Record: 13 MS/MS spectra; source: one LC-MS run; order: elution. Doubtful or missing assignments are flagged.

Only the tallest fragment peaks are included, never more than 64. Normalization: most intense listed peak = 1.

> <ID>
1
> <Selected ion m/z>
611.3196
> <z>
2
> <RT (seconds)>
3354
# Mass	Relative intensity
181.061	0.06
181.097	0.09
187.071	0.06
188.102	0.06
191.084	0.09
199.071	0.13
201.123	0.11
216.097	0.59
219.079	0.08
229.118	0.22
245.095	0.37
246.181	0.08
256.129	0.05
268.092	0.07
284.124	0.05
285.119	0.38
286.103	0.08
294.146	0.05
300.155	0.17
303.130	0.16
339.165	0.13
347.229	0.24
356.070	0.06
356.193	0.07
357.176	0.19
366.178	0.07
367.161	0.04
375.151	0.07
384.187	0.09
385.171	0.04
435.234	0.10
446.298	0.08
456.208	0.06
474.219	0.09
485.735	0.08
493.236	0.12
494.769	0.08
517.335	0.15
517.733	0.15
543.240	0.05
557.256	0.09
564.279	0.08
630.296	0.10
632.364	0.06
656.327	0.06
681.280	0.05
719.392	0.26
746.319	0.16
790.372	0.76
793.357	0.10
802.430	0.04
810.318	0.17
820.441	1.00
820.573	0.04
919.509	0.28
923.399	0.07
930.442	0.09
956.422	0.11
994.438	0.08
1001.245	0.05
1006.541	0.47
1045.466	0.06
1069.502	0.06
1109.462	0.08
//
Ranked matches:
  TNSVTSDAVTVK - 99%
Calculated monoisotopic mass: 1220.6248 Da
Error: -0.2 ppm
Share of listed intensity explained: 49%
From protein: Ribosomal subunit interface protein (CT1634, Q8KBZ6)
Position in protein: 19-30
Fragment annotation: 820.441 y8, 216.097 b2, 1006.541 y10, 285.119 b3-H2O, 919.509 y9, 719.392 y7, 347.229 y3, 303.130 b3, 517.335 y5, 199.071 b2-NH3, 201.123 internal VT, 384.187 b4-H2O, 286.103 b3-NH3, 494.769 y10-H2O^2, 246.181 y2, 446.298 y4, 375.151 internal TSDA, 632.364 y6, 187.071 internal DA, 188.102 a2, 802.430 y8-H2O, 385.171 b4-NH3

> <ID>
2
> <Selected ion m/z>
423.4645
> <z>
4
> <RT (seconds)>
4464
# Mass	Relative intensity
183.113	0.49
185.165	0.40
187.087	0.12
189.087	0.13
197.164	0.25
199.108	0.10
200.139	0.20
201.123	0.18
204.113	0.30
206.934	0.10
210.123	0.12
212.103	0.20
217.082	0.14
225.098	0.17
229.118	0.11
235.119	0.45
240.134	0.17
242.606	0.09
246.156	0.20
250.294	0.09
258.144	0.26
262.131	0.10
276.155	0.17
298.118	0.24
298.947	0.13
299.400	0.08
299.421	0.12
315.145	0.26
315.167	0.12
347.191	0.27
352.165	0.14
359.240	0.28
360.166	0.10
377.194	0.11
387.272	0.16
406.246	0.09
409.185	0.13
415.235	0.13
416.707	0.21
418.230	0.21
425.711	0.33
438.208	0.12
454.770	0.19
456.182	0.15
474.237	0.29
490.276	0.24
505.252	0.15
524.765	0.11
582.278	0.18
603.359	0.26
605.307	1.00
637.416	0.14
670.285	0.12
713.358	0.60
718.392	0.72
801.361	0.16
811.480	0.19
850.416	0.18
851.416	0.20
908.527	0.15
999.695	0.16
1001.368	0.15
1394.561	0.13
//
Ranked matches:
  WQVIDTPHSHAAAEK selected as M+1 - 99%
Calculated monoisotopic mass: 1688.8271 Da
Share of listed intensity explained: 26%
From protein: Phosphate acetyl/butyryltransferase family protein (CT1085, Q8KDG5)
Position in protein: 92-106
Fragment annotation: 713.358 y7, 425.711 y8^2, 474.237 y9^2, 347.191 y3, 258.144 y2-H2O, 315.145 b2, 298.118 b2-NH3, 416.707 y8-H2O^2, 418.230 y4, 851.416 y8+i, 850.416 y8, 582.278 y11^2, 276.155 y2, 524.765 y10^2

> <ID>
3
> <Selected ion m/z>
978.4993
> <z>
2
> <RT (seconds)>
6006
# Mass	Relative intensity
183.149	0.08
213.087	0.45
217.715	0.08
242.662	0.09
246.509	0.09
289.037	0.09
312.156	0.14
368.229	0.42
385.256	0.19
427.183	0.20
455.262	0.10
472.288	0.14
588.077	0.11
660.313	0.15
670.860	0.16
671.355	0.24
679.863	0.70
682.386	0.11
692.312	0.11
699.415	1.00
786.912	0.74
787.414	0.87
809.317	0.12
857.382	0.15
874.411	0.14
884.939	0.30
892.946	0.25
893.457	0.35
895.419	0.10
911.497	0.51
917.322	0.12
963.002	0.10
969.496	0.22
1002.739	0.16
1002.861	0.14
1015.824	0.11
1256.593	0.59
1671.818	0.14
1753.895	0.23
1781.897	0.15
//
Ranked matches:
  AVPDVDQYRPDQVSPIR selected as M+1 - 90%
Calculated monoisotopic mass: 1953.9908 Da
Share of listed intensity explained: 69%
From protein: Zeta-carotene desaturase (CT1414, Q8KCK1)
Position in protein: 400-416
Fragment annotation: 699.415 y6, 787.414 y13^2+i, 786.912 y13^2, 679.863 y11^2, 1256.593 b11, 911.497 y8, 213.087 internal PD, 368.229 y3-NH3, 892.946 y15^2, 671.355 y11-NH3^2, 969.496 precursor-NH3^2, 427.183 internal PDVD, 385.256 y3, 670.860 y11-H2O^2, 312.156 internal VPD, 472.288 y4, 682.386 y6-NH3, 455.262 y4-NH3

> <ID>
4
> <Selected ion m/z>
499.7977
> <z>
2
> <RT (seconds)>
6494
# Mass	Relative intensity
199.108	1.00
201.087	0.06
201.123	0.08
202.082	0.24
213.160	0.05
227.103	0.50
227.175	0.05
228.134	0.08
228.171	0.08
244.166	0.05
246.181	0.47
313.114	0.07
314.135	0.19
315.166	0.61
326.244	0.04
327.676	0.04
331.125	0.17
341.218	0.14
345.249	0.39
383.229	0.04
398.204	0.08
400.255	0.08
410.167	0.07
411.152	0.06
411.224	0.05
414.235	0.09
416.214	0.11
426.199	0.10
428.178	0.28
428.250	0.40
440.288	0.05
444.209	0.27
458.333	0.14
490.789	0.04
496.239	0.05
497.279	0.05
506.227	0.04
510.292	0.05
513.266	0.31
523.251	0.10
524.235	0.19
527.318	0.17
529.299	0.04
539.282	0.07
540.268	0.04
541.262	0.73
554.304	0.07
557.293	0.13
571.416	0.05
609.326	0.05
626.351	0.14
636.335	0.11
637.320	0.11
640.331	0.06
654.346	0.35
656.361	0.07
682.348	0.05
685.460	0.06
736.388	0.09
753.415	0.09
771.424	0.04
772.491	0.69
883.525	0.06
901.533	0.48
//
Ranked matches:
  PESNLIVVK - 99%
Calculated monoisotopic mass: 997.5808 Da
Error: +0.1 ppm
Share of listed intensity explained: 83%
From protein: Large ribosomal subunit protein uL3 (rplC, Q8KAH2)
Position in protein: 183-191
Fragment annotation: 199.108 a2, 541.262 b5, 772.491 y7, 315.166 internal SNL, 227.103 b2, 901.533 y8, 246.181 y2, 428.250 internal SNLI, 345.249 y3, 654.346 b6, 513.266 a5, 428.178 b4, 444.209 internal ESNL, 202.082 internal SN, 524.235 b5-NH3, 314.135 b3, 331.125 internal ESN, 458.333 y4, 626.351 a6, 341.218 internal NLI, 637.320 b6-NH3, 636.335 b6-H2O, 523.251 b5-H2O, 753.415 b7, 736.388 b7-NH3, 228.171 y2-H2O, 228.134 internal NL, 313.114 internal ESN-H2O, 410.167 b4-H2O, 685.460 y6, 411.152 b4-NH3, 883.525 y8-H2O, 213.160 internal IV, 571.416 y5, 440.288 internal NLIV, 227.175 internal LI, 490.789 precursor-H2O^2, 326.244 internal LIV

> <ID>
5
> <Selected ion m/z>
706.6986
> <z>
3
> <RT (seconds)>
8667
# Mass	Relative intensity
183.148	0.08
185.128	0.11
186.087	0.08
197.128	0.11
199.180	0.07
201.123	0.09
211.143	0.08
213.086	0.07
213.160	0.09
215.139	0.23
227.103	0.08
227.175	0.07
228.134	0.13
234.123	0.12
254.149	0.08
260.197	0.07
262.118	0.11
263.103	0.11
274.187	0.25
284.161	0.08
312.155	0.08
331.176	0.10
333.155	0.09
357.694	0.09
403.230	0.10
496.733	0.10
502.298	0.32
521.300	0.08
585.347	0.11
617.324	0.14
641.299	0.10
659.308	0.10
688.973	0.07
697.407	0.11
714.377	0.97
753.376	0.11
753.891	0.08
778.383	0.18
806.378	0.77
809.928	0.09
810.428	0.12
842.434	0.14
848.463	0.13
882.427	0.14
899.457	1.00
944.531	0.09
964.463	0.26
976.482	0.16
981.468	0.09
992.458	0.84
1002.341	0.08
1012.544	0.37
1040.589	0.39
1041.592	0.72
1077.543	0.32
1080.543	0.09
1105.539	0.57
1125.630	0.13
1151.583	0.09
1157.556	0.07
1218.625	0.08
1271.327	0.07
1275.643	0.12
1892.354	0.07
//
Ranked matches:
  RATNESFWLIGQPDVEVR selected as M+1 - 99%
Calculated monoisotopic mass: 2116.0702 Da
Share of listed intensity explained: 62%
From protein: site-specific DNA-methyltransferase (adenine-specific) (CT1729, Q8KBQ5)
Position in protein: 989-1006
Fragment annotation: 899.457 y8, 714.377 y6, 992.458 b8, 806.378 b7, 1105.539 b9, 1012.544 y9, 1077.543 a9, 502.298 y4, 964.463 a8, 274.187 y2, 778.383 a7, 882.427 y8-NH3, 842.434 y7, 617.324 y5, 1125.630 y10, 1275.643 b11, 496.733 b8^2, 659.308 b6, 641.299 b6-H2O, 403.230 y3, 357.694 y6^2, 1218.625 b10, 312.155 internal PDV, 186.087 internal GQ, 227.175 internal LI, 199.180 internal LI-CO, 213.086 internal PD

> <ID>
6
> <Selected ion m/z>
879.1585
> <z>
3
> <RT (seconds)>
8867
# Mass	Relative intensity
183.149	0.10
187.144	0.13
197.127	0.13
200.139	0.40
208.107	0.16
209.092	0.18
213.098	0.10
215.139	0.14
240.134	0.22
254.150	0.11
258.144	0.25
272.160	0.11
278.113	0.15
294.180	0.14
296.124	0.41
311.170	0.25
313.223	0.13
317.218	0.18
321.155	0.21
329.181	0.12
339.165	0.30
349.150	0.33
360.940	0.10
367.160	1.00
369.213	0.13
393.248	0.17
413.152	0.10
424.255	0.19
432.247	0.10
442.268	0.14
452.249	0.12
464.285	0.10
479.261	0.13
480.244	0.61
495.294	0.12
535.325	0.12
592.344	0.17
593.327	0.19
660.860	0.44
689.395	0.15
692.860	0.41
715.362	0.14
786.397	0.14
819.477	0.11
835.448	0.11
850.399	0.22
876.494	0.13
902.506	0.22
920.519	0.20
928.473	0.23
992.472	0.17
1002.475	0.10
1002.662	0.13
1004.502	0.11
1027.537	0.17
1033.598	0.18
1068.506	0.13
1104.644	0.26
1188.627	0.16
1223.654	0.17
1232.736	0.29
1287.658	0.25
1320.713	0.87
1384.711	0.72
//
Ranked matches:
  QPSALIAGVTIAKPPVVAAAM[Oxidation]AEDGIK selected as M+1 - 60%
  none of these - 40%
Fragment annotation: 367.160 b4-NH3, 1320.713 y14-CH4SO, 1384.711 y14, 480.244 b5-NH3, 660.860 y14-CH4SO^2, 296.124 b3-NH3, 692.860 y14^2, 200.139 internal AK, 1232.736 b13-H2O, 1104.644 b12-H2O, 258.144 internal GVT, 1287.658 y13, 928.473 y10-CH4SO, 240.134 internal GVT-H2O, 850.399 y8, 920.519 b10-H2O, 593.327 b6-NH3, 1033.598 b11-H2O, 209.092 b2-NH3, 317.218 y3, 393.248 internal PPVV, 992.472 y10, 1223.654 y13-CH4SO, 592.344 b6-H2O, 1027.537 y11-CH4SO, 208.107 b2-H2O, 715.362 y7-CH4SO, 786.397 y8-CH4SO, 215.139 internal TI, 294.180 internal PPV, 187.144 internal TI-CO, 313.223 internal IAK, 479.261 b5-H2O, 369.213 internal PSAL, 197.127 internal PV, 535.325 internal PPVVAA, 329.181 internal AGVT, 254.150 internal SAL-H2O, 819.477 b9-H2O, 272.160 internal SAL, 432.247 y4, 464.285 internal PPVVA

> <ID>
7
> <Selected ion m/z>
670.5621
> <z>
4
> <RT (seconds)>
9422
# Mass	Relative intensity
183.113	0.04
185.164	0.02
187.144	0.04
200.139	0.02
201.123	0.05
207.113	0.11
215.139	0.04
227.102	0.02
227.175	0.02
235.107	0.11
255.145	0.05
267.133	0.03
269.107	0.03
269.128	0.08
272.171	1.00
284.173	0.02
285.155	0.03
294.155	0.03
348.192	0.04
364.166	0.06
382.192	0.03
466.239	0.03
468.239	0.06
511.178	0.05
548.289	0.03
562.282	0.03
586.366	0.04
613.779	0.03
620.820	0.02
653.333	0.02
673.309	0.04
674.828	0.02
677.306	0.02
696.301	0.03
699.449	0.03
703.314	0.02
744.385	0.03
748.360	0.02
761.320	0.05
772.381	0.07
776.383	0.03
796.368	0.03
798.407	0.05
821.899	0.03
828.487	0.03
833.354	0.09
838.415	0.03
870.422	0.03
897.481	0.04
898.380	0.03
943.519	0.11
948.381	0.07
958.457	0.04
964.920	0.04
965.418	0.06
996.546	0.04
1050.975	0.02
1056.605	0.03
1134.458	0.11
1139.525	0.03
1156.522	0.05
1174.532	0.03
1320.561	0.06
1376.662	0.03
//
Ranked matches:
  AYIMHGVWESVWDHENSHLDPR selected as M+1 - 90%
Calculated monoisotopic mass: 2677.2132 Da
Share of listed intensity explained: 48%
From protein: Uncharacterized protein (CT0912, Q8KDY2)
Position in protein: 269-290
Fragment annotation: 272.171 y2, 207.113 a2, 235.107 b2, 772.381 b7, 1156.522 b10-H2O, 255.145 y2-NH3, 958.457 b8, 348.192 b3, 673.309 b6, 838.415 y7, 294.155 internal HGV, 744.385 a7, 269.107 internal MH, 382.192 internal IMH, 1174.532 b10, 796.368 y13^2, 703.314 y11^2

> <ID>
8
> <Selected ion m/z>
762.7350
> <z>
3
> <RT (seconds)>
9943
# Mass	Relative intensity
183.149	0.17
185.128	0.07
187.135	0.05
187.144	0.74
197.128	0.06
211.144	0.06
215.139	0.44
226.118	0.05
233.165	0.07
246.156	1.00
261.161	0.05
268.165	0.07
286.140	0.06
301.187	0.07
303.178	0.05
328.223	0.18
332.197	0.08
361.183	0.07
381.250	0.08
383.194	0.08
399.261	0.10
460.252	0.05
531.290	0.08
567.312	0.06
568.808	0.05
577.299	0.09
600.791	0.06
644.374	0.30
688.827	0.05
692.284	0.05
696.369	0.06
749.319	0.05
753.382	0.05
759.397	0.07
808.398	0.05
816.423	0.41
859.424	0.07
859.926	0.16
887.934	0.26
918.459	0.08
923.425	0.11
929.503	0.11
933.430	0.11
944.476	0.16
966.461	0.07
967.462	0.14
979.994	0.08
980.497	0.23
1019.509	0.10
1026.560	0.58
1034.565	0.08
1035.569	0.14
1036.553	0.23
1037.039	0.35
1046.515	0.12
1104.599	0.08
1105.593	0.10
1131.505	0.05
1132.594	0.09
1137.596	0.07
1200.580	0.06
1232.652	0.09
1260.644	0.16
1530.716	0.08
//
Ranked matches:
  TILALGPDDTIQPIGDLAVDAR + a sodium ion in place of a proton (+21.982 Da) (site open) - 90%
From protein: LipD protein, putative (CT2049, Q8KAV2)
Position in protein: 243-264
Fragment annotation: 246.156 y2, 187.144 a2, 1026.560 y10, 215.139 b2, 816.423 y8, 644.374 y6, 887.934 y17^2, 328.223 b3, 183.149 internal PI-CO, 1260.644 b12, 944.476 y18^2, 929.503 y9, 1019.509 b10, 399.261 b4, 1105.593 a11+i, 1232.652 a12, 1132.594 b11, 383.194 internal LGPD, 979.994 y19^2, 1104.599 a11, 918.459 b9, 531.290 y5, 381.250 b4-H2O, 361.183 y3, 859.424 y16^2, 185.128 internal LA, 268.165 internal LGP, 759.397 y7, 1137.596 y11-NH3, 567.312 internal PIGDLA, 286.140 internal IGD, 211.144 internal PI, 197.128 b2-H2O, 226.118 internal QP, 692.284 internal PDD[Cation:Na]TIQ, 568.808 y11-H2O^2, 460.252 y4, 753.382 y14^2

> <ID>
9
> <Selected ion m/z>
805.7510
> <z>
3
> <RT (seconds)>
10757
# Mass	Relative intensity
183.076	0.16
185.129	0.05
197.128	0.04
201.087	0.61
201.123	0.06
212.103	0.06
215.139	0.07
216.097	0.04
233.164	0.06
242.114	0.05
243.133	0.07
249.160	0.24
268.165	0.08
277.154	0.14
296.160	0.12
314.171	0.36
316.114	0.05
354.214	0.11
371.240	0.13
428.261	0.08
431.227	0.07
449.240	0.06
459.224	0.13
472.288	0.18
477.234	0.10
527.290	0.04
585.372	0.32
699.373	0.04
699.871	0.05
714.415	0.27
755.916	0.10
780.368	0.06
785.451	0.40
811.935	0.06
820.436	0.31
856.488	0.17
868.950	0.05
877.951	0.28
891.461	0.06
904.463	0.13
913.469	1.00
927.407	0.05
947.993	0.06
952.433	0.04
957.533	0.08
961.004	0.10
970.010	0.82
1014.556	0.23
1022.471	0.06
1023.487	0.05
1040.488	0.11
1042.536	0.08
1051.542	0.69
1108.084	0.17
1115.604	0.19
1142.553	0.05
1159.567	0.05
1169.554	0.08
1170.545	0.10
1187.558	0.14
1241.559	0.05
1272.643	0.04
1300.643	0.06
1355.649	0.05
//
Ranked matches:
  EALYIADEIFLTGTAAEITPVR and a sodium ion in place of a proton (+21.982 Da), position not fixed by the fragments - 90%
From protein: Branched-chain-amino-acid aminotransferase (ilvE, Q8KC21)
Position in protein: 242-263
Fragment annotation: 913.469 y17^2, 970.010 y18^2, 1051.542 y19^2, 201.087 b2, 785.451 y7, 314.171 b3, 585.372 y5, 820.436 y15^2, 877.951 y16^2, 714.415 y6, 249.160 internal LY-CO, 1014.556 y10, 1115.604 y11, 472.288 y4, 1108.084 y20^2, 856.488 y8, 183.076 b2-H2O, 1187.558 b10, 277.154 internal LY, 904.463 y17-H2O^2, 371.240 y3, 459.224 b4-H2O, 296.160 b3-H2O, 354.214 y3-NH3, 1040.488 b9, 477.234 b4, 961.004 y18-H2O^2, 1042.536 y19-H2O^2, 957.533 y9, 1169.554 b10-H2O, 243.133 internal EI, 215.139 internal LT, 1300.643 b11, 449.240 a4, 1022.471 b9-H2O, 927.407 b8, 1159.567 a10, 185.129 internal AL, 868.950 y16-H2O^2, 197.128 internal PV, 1272.643 a11

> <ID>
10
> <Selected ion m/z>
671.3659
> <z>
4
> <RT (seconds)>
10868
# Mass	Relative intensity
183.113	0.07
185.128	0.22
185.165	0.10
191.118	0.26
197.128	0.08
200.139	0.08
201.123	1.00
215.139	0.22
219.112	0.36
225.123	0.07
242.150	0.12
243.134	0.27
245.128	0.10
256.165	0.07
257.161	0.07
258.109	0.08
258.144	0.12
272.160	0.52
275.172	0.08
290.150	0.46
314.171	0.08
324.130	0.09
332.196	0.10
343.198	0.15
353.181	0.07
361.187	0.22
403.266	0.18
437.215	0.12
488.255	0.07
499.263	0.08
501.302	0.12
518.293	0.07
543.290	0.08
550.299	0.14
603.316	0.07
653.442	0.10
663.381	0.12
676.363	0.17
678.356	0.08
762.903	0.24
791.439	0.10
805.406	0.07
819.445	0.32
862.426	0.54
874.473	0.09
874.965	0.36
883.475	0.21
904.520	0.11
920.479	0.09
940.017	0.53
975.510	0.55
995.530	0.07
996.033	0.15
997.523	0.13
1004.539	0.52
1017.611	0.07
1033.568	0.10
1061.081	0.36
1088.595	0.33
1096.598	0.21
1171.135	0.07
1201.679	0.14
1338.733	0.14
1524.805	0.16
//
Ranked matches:
  SLAAFALELQLGEHLIIGESADKQK selected as M+1 - 99%
Calculated monoisotopic mass: 2680.4436 Da
Share of listed intensity explained: 84%
From protein: Ribonuclease 3 (rnc, Q8KAN7)
Position in protein: 114-138
Fragment annotation: 201.123 b2, 975.510 y9, 862.426 y8, 940.017 y17^2, 1004.539 y18^2, 272.160 b3, 290.150 internal AAF, 874.965 y16-NH3^2, 1061.081 y19^2, 219.112 internal AF, 1088.595 y10, 819.445 y15^2, 243.134 internal LE, 191.118 internal AF-CO, 762.903 y14^2, 361.187 internal AAFA, 185.128 internal LA, 215.139 internal LE-CO, 1096.598 y20^2, 883.475 y16^2, 403.266 y3, 676.363 y6, 1524.805 y14, 343.198 b4, 996.033 y18-NH3^2, 1201.679 y11, 1338.733 y12, 242.150 internal LQ, 437.215 internal LGEH, 258.144 y2-NH3, 332.196 internal FAL, 874.473 y16-H2O^2, 324.130 internal GEH, 275.172 y2, 314.171 internal ALE, 543.290 b6-H2O, 518.293 y4, 805.406 y7, 257.161 y2-H2O, 995.530 y18-H2O^2, 225.123 internal LE-H2O, 183.113 b2-H2O, 488.255 y9^2, 256.165 internal LAA

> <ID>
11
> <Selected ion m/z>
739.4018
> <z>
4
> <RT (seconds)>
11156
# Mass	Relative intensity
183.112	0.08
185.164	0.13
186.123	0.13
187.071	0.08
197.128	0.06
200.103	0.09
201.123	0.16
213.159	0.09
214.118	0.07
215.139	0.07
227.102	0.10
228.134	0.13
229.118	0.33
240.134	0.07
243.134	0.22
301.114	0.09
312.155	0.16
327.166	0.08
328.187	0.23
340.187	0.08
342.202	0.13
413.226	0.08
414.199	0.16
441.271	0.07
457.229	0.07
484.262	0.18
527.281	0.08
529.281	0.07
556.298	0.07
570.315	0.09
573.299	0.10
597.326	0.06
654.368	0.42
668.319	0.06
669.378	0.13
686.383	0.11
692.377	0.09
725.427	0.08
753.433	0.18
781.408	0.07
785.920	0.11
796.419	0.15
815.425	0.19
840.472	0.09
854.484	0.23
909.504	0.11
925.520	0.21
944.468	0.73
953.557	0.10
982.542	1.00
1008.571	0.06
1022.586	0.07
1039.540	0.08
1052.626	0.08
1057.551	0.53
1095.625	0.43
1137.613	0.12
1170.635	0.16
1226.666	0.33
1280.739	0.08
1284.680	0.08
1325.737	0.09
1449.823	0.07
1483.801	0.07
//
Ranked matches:
  KGSVSNLEELLNVSGTVMLGATVGIAHTR selected as M+1 - 99%
Calculated monoisotopic mass: 2952.5703 Da
Share of listed intensity explained: 66%
From protein: Glutamine--fructose-6-phosphate aminotransferase [isomerizing] (glmS, Q8KG38)
Position in protein: 47-75
Fragment annotation: 982.542 y10, 944.468 b9, 1057.551 b10, 1095.625 y11, 654.368 y6, 1226.666 y12, 854.484 y8, 328.187 y10^3, 243.134 internal LE, 925.520 y9, 815.425 b8, 484.262 y4, 753.433 y7, 1170.635 b11, 201.123 internal TV, 186.123 b2, 228.134 internal NL, 785.920 y16^2, 686.383 b7, 573.299 b6, 1325.737 y13, 692.377 b13^2, 1039.540 b10-H2O, 183.112 internal TV-H2O, 1284.680 b12, 413.226 y3, 1483.801 y15, 214.118 internal NV, 215.139 internal LE-CO, 529.281 b10^2

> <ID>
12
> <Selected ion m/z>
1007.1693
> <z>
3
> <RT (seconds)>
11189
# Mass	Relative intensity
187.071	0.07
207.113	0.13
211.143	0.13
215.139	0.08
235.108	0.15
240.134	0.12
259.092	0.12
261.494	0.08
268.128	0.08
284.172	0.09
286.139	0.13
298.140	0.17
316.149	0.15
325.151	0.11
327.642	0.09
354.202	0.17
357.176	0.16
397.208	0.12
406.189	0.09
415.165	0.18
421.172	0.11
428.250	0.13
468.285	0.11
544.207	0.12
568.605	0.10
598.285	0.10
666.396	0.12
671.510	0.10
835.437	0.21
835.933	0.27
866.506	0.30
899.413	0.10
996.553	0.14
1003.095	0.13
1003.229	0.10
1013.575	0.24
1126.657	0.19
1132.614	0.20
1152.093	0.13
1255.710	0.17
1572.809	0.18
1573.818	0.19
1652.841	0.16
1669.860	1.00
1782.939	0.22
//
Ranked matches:
  GIEGVYAEEMGVLPGMEELFSLSYIKR selected as M+2 - 90%
Calculated monoisotopic mass: 3016.4926 Da
Share of listed intensity explained: 65%
From protein: arsenite-transporting ATPase (CT0980, Q8KDR5)
Position in protein: 92-118
Fragment annotation: 1669.860 y14, 866.506 y7, 835.933 y14^2+i, 1013.575 y8, 1782.939 y15, 835.437 y14^2, 1573.818 y13+i, 1126.657 y9, 415.165 internal PGME, 1572.809 y13, 1255.710 y10, 357.176 b4, 1652.841 y14-NH3, 235.108 internal YA, 996.553 y8-NH3, 207.113 internal YA-CO, 211.143 internal LP, 286.139 internal EGV, 259.092 internal EE, 544.207 internal PGMEE, 666.396 y5, 268.128 internal EGV-H2O, 187.071 internal EG

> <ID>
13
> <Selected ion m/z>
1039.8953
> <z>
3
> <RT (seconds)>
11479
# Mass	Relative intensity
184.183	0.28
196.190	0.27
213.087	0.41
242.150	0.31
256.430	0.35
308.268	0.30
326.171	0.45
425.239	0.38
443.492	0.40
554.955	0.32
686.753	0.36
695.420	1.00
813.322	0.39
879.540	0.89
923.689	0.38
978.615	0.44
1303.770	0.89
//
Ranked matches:
  AIGM[Oxidation]PFSPDVEALLNLEPDLVIAPALPAAR selected as M+1 - 55%
  none of these - 45%
Fragment annotation: 695.420 y7, 1303.770 y13, 879.540 y9, 326.171 internal PDL, 978.615 y10, 213.087 internal PD, 425.239 internal PDLV, 242.150 b3

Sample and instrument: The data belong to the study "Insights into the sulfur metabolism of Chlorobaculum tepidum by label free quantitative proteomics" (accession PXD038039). Organism(s): Chlorobaculum tepidum TLS. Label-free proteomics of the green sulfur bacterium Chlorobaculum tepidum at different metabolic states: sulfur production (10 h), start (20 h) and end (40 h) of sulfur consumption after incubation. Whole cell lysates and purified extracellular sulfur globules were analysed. Recorded for this sample: material: whole cell lysate; time: 20 hours post incubation. Digestion protease: trypsin. The spectra were recorded with HCD fragmentation.